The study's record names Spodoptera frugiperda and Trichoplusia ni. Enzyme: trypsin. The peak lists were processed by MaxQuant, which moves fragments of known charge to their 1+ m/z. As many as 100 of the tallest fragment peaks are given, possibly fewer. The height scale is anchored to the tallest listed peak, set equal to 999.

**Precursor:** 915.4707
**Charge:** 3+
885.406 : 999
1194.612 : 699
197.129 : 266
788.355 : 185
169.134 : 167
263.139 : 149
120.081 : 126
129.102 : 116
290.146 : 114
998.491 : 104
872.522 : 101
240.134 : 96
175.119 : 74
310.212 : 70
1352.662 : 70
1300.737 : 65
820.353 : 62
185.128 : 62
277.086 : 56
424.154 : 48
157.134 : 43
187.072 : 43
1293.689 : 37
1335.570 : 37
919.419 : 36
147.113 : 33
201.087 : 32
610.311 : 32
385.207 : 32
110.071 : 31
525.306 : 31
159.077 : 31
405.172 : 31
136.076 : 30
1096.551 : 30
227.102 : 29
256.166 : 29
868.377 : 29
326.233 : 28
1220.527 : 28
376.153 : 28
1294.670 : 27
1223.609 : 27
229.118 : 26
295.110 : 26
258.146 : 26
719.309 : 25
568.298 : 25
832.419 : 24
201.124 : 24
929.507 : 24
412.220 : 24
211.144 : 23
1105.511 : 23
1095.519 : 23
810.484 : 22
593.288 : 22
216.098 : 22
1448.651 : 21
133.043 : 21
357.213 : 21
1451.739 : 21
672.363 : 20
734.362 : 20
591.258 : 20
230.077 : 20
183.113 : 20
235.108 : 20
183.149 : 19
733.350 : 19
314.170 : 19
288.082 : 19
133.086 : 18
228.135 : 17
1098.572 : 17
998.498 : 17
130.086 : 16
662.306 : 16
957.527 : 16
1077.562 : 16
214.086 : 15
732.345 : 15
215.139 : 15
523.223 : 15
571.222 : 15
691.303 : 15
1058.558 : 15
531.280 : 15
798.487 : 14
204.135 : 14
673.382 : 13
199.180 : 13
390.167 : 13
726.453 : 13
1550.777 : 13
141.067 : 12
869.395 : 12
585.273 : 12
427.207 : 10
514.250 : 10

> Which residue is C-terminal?
Cysteine, C.

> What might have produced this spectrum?
EKPVTNLFFM(ox)EVVPVLPPC(cam)VRPC(cam)
Match confidence: 99%

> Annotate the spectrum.
531.280 [y4] | 691.303 [y5] | 788.355 [y6] | 885.406 [y7] | 998.491 [y8] | 1194.612 [y10] | 1293.689 [y11] | 258.146 [b2] | 929.507 [b8] | 1223.609 [b10] | 1352.662 [b11] | 1451.739 [b12] | 1550.777 [b13] | 514.250 [y4-NH3] | 868.377 [y7-NH3] | 240.134 [b2-H2O] | 1058.558 [b9-H2O] | 1098.572 [b19-H2O++] | 169.134 [internal PV-CO] | 183.113 [internal VT-H2O] | 183.149 [internal LP-CO] | 197.129 [internal PV] | 201.124 [internal VT] | 211.144 [internal LP] | 216.098 [internal TN] | 228.135 [internal NL] | 229.118 [internal EV] | 277.086 [internal M(ox)E] | 295.110 [internal FM(ox)] | 310.212 [internal PVL] | 376.153 [internal M(ox)EV] | 412.220 [internal PVTN] | 424.154 [internal FM(ox)E] | 523.223 [internal FM(ox)EV] | 525.306 [internal PVTNL] | 571.222 [internal FFM(ox)E] | 610.311 [internal PPC(cam)VR] | 120.081 [immonium F] | 133.043 [immonium C(cam)]